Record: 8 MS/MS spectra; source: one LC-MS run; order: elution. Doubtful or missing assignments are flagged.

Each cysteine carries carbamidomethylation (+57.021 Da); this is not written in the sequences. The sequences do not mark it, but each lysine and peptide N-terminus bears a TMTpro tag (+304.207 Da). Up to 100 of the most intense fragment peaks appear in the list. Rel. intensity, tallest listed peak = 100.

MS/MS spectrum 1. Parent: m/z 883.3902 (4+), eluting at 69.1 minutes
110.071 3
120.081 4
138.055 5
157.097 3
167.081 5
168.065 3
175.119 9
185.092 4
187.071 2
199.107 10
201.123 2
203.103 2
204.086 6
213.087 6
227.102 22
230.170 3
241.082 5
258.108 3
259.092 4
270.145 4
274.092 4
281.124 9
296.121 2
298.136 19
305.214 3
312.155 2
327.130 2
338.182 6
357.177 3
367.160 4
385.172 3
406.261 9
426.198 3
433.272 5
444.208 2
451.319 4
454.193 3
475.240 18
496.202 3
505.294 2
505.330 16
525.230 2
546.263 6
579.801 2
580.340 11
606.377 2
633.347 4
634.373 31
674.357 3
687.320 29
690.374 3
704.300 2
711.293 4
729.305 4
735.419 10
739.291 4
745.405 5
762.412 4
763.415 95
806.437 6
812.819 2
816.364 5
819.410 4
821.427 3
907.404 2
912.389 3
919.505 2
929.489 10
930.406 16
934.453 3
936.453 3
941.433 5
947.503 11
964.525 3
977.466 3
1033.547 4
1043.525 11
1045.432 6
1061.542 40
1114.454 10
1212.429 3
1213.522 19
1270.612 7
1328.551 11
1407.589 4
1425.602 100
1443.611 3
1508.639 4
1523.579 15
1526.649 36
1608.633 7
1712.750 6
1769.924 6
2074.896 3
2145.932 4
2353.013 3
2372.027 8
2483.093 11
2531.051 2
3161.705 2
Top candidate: TVEEPSNPEASSSTSVTPDVS[Phospho]DNEPDHYR, probability 99%
Calculated mass: 3529.5331 Da; Backbone bonds with an ion: 16 of 28; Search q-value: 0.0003
Explained peaks: 175.12 (y1); 338.18 (y2); 475.24 (y3); 687.32 (y5); 816.36 (y6); 930.41 (y7); 1045.43 (y8); 1212.43 (y9); 1523.58 (y12); 812.82 (y13^2); 406.26 (b1); 505.33 (b2); 634.37 (b3); 763.42 (b4); 947.50 (b6); 1061.54 (b7); 912.39 (y7-18); 1114.45 (y9-98); 1213.52 (y10-98); 1328.55 (y11-98); 1425.60 (y12-98); 1526.65 (y13-98); 1712.75 (y15-98); 907.40 (y16-98^2); 2074.90 (y19-98); 2145.93 (y20-98); 2372.03 (y22-98); 745.41 (b4-18); 929.49 (b6-18); 1043.53 (b7-18); 1270.61 (b9-17); 606.38 (a3); 735.42 (a4); 919.51 (a6); 1033.55 (a7); 157.10 (int PS-28); 167.08 (int PS-18); 185.09 (int PS); 199.11 (int TP); 201.12 (int VT); 213.09 (int PD); 227.10 (int EP); 241.08 (int EE-18); 259.09 (int EE); 312.16 (int PDV); 385.17 (int PEAS); 525.23 (int PSNPE); 110.07 (immonium H); 305.21 (tag ion)

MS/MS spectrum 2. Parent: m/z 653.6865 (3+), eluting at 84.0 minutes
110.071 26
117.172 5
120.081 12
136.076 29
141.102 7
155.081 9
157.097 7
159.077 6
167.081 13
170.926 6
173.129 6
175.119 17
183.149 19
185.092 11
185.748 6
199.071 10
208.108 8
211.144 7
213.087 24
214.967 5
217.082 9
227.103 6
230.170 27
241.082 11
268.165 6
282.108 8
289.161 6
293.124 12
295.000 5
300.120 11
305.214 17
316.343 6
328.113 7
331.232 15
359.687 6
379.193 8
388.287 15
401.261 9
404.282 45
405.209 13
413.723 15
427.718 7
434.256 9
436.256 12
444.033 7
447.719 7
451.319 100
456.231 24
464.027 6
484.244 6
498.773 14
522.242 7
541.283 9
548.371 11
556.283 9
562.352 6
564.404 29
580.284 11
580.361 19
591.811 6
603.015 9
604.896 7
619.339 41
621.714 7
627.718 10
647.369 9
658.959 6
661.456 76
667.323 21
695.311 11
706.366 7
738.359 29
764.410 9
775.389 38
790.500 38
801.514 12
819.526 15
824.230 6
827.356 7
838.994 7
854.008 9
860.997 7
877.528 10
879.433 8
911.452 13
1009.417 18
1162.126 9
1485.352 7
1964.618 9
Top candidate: EANSS[Phospho]PGLGTPLK, probability 95%
Calculated mass: 1958.0371 Da; Backbone bonds with an ion: 7 of 12; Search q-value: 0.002
Explained peaks: 451.32 (y1); 564.40 (y2); 661.46 (y3); 331.23 (y3^2); 819.53 (y5); 434.26 (b1); 619.34 (b3); 706.37 (b4); 801.51 (y5-18); 401.26 (y5-18^2); 775.39 (b5-98); 268.17 (int PGL); 305.21 (tag ion)

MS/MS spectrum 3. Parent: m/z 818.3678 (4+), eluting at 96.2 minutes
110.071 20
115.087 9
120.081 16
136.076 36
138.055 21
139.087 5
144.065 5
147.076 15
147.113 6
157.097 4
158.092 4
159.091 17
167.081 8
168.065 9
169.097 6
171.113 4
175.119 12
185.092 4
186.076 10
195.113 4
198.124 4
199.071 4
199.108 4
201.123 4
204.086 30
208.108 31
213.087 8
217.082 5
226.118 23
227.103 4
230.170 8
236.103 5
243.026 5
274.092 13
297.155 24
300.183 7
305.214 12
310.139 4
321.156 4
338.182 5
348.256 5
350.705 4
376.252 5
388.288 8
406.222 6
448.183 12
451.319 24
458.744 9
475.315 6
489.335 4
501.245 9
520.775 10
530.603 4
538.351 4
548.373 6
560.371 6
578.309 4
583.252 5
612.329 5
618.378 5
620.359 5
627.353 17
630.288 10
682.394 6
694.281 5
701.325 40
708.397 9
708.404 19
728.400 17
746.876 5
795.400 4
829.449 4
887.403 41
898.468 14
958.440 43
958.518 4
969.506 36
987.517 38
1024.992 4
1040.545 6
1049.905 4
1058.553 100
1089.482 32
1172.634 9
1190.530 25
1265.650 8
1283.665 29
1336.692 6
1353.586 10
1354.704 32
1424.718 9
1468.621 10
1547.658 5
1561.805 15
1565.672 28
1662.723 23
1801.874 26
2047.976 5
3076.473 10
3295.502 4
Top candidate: QGHTTSAAPQASS[Phospho]PPDYTMAWAEYYR, probability 95%; QGHTTSAAPQAS[Phospho]SPPDYTMAWAEYYR, probability 5%
Too few site-determining ions to place the modification firmly.
Calculated mass: 3269.4450 Da; Backbone bonds with an ion: 22 of 25; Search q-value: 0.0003
Explained peaks for the first candidate: 175.12 (y1); 338.18 (y2); 501.25 (y3); 630.29 (y4); 701.33 (y5); 887.40 (y6); 958.44 (y7); 1089.48 (y8); 1190.53 (y9); 1353.59 (y10); 1468.62 (y11); 1565.67 (y12); 1662.72 (y13); 627.35 (b3); 728.40 (b4); 829.45 (b5); 458.74 (b6^2); 987.52 (b7); 1058.55 (b8); 578.31 (b9^2); 1283.67 (b10); 1354.70 (b11); 158.09 (y1-17); 321.16 (y2-17); 1547.66 (y12-18); 406.22 (b5-18^2); 898.47 (b6-18); 969.51 (b7-18); 1040.55 (b8-18); 520.78 (b8-18^2); 1265.65 (b10-18); 1336.69 (b11-18); 1424.72 (b12-17); 169.10 (int AP); 185.09 (int PD-28); 195.11 (int PP); 198.12 (int PQ-28); 213.09 (int PD); 226.12 (int PQ); 297.16 (int APQ); 310.14 (int PPD); 110.07 (immonium H); 136.08 (immonium Y); 159.09 (immonium W); 305.21 (tag ion)

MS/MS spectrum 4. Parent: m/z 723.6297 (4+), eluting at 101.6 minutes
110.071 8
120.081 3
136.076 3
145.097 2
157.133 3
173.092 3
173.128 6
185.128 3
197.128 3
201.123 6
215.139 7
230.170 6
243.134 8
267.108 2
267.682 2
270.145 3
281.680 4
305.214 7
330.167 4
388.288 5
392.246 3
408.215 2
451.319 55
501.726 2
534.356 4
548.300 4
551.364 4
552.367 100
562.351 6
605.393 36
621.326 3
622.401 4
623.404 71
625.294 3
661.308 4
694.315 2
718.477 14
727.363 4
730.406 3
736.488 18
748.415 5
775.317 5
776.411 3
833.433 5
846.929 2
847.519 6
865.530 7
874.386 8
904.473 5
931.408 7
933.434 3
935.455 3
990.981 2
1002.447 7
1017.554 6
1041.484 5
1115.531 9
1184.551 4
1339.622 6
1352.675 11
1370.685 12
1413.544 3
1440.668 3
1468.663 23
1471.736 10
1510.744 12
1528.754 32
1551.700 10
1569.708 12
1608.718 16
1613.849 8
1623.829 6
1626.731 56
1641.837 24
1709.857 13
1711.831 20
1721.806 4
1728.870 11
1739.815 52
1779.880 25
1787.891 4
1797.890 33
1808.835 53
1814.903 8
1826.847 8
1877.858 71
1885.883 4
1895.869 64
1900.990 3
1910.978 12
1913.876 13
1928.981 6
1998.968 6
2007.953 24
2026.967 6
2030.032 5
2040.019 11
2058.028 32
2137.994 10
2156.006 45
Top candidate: SS[Phospho]SEVGALSHETGLSSLEIATK, probability 50%; SSS[Phospho]EVGALSHETGLSSLEIATK, probability 50%
Too few site-determining ions to place the modification firmly.
Explained peaks for the first candidate: 451.32 (y1); 552.37 (y2); 623.40 (y3); 736.49 (y4); 865.53 (y5); 392.25 (b1); 775.32 (b4); 874.39 (b5); 931.41 (b6); 1002.45 (b7); 1115.53 (b8); 1339.62 (b10); 1468.66 (b11); 1569.71 (b12); 1626.73 (b13); 1739.82 (b14); 1826.85 (b15); 1913.88 (b16); 2026.97 (b17); 2156.01 (b18); 534.36 (y2-18); 267.68 (y2-18^2); 605.39 (y3-18); 718.48 (y4-18); 847.52 (y5-18); 548.30 (b3-98); 776.41 (b5-98); 833.43 (b6-98); 904.47 (b7-98); 1017.55 (b8-98); 1184.55 (b9-18); 621.33 (b10-98^2); 661.31 (b10-18^2); 1370.69 (b11-98); 1471.74 (b12-98); 1551.70 (b12-18); 1528.75 (b13-98); 1608.72 (b13-18); 1641.84 (b14-98); 1721.81 (b14-18); 1728.87 (b15-98); 1808.84 (b15-18); 1895.87 (b16-18); 1928.98 (b17-98); 2058.03 (b18-98); 2137.99 (b18-18); 1440.67 (a11); 1711.83 (a14); 1885.88 (a16); 1998.97 (a17); 145.10 (int AT-28); 157.13 (int AL-28); 173.09 (int AT); 173.13 (int LS-28); 185.13 (int AL); 201.12 (int LS); 215.14 (int LE-28); 243.13 (int LE); 267.11 (int HE); 330.17 (int SLE); 110.07 (immonium H); 305.21 (tag ion)

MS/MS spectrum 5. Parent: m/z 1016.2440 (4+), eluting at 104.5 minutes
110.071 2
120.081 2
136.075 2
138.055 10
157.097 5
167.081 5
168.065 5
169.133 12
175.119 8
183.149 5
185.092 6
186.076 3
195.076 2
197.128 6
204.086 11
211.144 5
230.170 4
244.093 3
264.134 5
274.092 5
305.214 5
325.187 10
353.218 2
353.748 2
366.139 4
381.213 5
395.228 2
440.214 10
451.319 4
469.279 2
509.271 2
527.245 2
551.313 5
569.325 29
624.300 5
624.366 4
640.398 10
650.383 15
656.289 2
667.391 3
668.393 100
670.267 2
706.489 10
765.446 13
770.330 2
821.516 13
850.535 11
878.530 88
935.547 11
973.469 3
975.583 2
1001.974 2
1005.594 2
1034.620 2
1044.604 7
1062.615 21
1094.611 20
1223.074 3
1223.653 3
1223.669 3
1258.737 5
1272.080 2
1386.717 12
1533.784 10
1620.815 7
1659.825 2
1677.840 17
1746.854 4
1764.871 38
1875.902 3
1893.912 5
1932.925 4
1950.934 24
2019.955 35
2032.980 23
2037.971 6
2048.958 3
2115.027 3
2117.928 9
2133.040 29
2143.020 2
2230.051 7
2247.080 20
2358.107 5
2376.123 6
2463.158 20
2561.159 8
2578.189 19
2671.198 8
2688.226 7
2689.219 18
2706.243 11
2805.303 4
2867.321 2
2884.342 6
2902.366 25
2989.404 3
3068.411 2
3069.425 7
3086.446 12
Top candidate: YTVPLPSPVQDSENLS[Phospho]GESGSFYEGTDDKVR, probability 85%; YTVPLPSPVQDS[Phospho]ENLSGESGSFYEGTDDKVR, probability 10%; YTVPLPSPVQDSENLSGES[Phospho]GSFYEGTDDKVR, probability 5%
Too few site-determining ions to place the modification firmly.
Calculated mass: 4060.9440 Da; Backbone bonds with an ion: 20 of 30; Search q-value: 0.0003
Explained peaks for the first candidate: 175.12 (y1); 706.49 (y3); 353.75 (y3^2); 821.52 (y4); 1094.61 (y7); 1223.65 (y8); 1386.72 (y9); 1533.78 (y10); 1620.82 (y11); 1677.84 (y12); 1764.87 (y13); 1893.91 (y14); 1950.93 (y15); 2117.93 (y16); 569.33 (b2); 668.39 (b3); 765.45 (b4); 878.53 (b5); 975.58 (b6); 1062.62 (b7); 1258.74 (b9); 1659.83 (y12-18); 1746.85 (y13-18); 1875.90 (y14-18); 1932.93 (y15-18); 2019.96 (y16-98); 2133.04 (y17-98); 2247.08 (y18-98); 2376.12 (y19-98); 2463.16 (y20-98); 2578.19 (y21-98); 2706.24 (y22-98); 2805.30 (y23-98); 2902.37 (y24-98); 2989.40 (y25-98); 3086.45 (y26-98); 551.31 (b2-18); 650.38 (b3-18); 1044.60 (b7-18); 640.40 (a3); 850.54 (a5); 1034.62 (a7); 157.10 (int PS-28); 167.08 (int PS-18); 169.13 (int VP-28); 183.15 (int PL-28); 185.09 (int PS); 197.13 (int VP); 211.14 (int PL); 244.09 (int QD); 325.19 (int PVQ); 381.21 (int PSPV); 395.23 (int PLPS); 440.21 (int PVQD); 509.27 (int PSPVQ); 527.25 (int PVQDS); 624.30 (int PSPVQD); 656.29 (int PVQDSE); 120.08 (immonium F); 136.08 (immonium Y); 305.21 (tag ion)

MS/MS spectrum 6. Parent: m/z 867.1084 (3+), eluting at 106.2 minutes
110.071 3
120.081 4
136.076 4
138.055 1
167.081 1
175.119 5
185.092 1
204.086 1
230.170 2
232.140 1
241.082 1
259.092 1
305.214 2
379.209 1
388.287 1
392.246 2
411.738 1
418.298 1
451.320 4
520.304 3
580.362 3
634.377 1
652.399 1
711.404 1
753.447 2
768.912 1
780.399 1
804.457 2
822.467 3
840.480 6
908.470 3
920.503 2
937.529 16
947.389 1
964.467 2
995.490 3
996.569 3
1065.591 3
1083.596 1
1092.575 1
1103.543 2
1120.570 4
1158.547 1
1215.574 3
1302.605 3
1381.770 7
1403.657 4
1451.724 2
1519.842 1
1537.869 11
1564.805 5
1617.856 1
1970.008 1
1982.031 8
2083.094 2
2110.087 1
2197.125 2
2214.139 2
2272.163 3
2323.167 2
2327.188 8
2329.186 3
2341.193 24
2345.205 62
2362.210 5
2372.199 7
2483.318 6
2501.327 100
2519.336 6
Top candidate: SQPS[Phospho]YDRPSFLPPGPGLMLR, probability 99%
Calculated mass: 2598.2990 Da; Backbone bonds with an ion: 7 of 19
Explained peaks: 175.12 (y1); 840.48 (y8); 937.53 (y9); 1381.77 (y13); 1537.87 (y14); 392.25 (b1); 520.30 (b2); 920.50 (y9-17); 1982.03 (y18-98); 2110.09 (y19-98); 964.47 (b6-98); 1120.57 (b7-98); 1451.72 (b10-98); 1564.81 (b11-98); 1970.01 (b16-98); 2083.09 (b17-98); 2214.14 (b18-98); 120.08 (immonium F); 136.08 (immonium Y); 305.21 (tag ion)
Probable co-eluting peptide: LSFTSVGSITSGYSQSSQVFGR (3+, m/z 867.12): 232.14 (y2); 379.21 (y3); 652.40 (b3); 753.45 (b4); 780.40 (y7); 995.49 (y9); 996.57 (b7); 1083.60 (b8); 1158.55 (y10); 1215.57 (y11); 1302.61 (y12); 1403.66 (y13)

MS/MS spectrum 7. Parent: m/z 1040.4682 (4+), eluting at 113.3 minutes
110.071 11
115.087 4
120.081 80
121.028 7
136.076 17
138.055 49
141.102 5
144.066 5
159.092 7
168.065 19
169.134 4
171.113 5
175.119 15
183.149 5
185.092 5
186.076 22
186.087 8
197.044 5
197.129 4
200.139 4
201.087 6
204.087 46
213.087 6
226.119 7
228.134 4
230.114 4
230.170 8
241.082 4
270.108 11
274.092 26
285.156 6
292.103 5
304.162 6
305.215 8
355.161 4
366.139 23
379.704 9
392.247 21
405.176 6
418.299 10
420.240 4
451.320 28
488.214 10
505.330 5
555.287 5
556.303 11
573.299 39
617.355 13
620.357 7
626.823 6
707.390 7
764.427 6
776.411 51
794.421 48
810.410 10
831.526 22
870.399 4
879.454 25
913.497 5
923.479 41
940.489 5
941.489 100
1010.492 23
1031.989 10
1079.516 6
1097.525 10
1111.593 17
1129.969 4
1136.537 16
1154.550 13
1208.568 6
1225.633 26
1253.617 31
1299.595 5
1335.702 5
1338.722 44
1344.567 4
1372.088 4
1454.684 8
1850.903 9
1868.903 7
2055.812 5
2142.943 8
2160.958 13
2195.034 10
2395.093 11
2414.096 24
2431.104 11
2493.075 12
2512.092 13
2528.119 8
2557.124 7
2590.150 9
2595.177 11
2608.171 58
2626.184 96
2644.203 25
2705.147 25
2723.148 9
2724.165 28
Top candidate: LSDSSFVANLPNGYMPDLQRPESSSSS[Phospho]PAS[Phospho]PATER, probability 40%; LSDSSFVANLPNGYMPDLQRPESSS[Phospho]SSPAS[Phospho]PATER, probability 10%; LSDSSFVANLPNGYMPDLQRPESS[Phospho]SSSPAS[Phospho]PATER, probability 10%; LSDSSFVANLPNGYMPDLQRPESSSS[Phospho]SPAS[Phospho]PATER, probability 10%
Too few site-determining ions to place the modification firmly.
Explained peaks for the first candidate: 175.12 (y1); 304.16 (y2); 573.30 (y5); 1129.97 (y20^2); 418.30 (b1); 505.33 (b2); 620.36 (b3); 707.39 (b4); 794.42 (b5); 941.49 (b6); 1111.59 (b8); 1225.63 (b9); 1338.72 (b10); 230.11 (y4-17^2); 555.29 (y5-18); 810.41 (y8-98); 2160.96 (y20-98); 2512.09 (y23-98); 776.41 (b5-18); 923.48 (b6-18); 913.50 (a6); 285.16 (int VAN); 120.08 (immonium F); 136.08 (immonium Y); 305.22 (tag ion)

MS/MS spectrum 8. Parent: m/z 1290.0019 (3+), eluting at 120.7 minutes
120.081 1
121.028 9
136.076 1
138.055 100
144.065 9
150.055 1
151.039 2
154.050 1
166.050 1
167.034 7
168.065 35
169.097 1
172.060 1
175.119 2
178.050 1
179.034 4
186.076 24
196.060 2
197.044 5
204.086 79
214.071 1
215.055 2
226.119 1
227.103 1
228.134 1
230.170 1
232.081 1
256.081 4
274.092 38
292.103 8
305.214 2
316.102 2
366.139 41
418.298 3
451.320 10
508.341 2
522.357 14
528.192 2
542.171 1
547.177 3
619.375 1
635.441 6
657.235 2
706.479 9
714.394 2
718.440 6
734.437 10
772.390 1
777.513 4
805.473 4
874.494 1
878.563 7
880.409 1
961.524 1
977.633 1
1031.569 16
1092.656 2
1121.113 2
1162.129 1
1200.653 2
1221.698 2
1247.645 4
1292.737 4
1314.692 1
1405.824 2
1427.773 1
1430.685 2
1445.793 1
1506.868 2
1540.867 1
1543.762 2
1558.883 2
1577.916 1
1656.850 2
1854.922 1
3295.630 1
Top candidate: LSNVSS[Phospho]SGSINLLES[Phospho]PQLATLAEDVTAALAK, probability 45%; LSNVSSS[Phospho]GSINLLES[Phospho]PQLATLAEDVTAALAK, probability 35%; LSNVSSSGS[Phospho]INLLES[Phospho]PQLATLAEDVTAALAK, probability 15%
Too few site-determining ions to place the modification firmly.
Explained peaks for the first candidate: 451.32 (y1); 522.36 (y2); 635.44 (y3); 706.48 (y4); 777.51 (y5); 878.56 (y6); 977.63 (y7); 1092.66 (y8); 1221.70 (y9); 1292.74 (y10); 1405.82 (y11); 1506.87 (y12); 1577.92 (y13); 418.30 (b1); 619.38 (b3); 718.44 (b4); 805.47 (b5); 1430.69 (b11); 1543.76 (b12); 1656.85 (b13); 874.49 (b6-98); 961.52 (b7-98); 1445.79 (b12-98); 1558.88 (b13-98); 1854.92 (b15-98); 305.21 (tag ion)

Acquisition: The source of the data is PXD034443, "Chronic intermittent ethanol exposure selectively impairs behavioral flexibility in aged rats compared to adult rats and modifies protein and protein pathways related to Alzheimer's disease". Sample organism: Rattus norvegicus. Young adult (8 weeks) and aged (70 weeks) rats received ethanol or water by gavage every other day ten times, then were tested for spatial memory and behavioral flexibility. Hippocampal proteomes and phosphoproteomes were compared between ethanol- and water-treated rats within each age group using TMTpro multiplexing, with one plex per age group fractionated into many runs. Experimental condition: material: hippocampus; time: young adult (8 weeks old at start); extract: phosphopeptide enrichment; tmt mix: ethanol gavage and water gavage rats; fraction: 3. The proteins had been digested by trypsin. The measurements were made on Q Exactive HF.